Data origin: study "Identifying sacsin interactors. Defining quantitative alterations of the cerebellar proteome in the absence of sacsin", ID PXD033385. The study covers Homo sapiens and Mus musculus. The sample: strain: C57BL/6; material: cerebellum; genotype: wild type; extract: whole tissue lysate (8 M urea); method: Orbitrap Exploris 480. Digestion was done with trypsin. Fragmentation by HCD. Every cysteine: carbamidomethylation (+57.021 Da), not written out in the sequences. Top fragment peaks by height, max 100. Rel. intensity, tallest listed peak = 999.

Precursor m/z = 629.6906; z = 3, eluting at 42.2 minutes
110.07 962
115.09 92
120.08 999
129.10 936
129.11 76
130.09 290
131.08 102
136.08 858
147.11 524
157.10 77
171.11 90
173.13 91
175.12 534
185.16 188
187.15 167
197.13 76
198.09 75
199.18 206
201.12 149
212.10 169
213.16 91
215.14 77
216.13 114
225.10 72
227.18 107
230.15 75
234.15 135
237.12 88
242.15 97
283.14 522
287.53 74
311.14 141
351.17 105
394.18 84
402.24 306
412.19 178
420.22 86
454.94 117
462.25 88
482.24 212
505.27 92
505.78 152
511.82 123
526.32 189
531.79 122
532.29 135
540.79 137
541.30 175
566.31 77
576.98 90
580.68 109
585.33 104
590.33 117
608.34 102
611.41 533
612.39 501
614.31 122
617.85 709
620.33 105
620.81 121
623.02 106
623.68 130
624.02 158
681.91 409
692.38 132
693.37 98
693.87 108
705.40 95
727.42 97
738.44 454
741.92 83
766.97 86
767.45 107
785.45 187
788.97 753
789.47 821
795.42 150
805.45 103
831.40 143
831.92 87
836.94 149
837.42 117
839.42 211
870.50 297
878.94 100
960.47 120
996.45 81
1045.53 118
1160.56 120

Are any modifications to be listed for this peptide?
No reportable modification.

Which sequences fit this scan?
1) FYTLKPDRNIHLTLR, confident

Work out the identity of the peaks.
120.08: imm(F)
110.07: imm(H)
136.08: imm(Y)
789.47: y13^2 13C
788.97: y13^2
617.85: y10^2
175.12: y1
283.14: a2
738.44: y12^2
681.91: y11^2
870.50: y14^2
526.32: y13^3
412.19: b3
624.02: precursor-17^3
311.14: b2
623.68: precursor-18^3
511.82: y8^2
693.87: b11^2 13C
693.37: b11^2
394.18: b3-18
129.11: imm(R)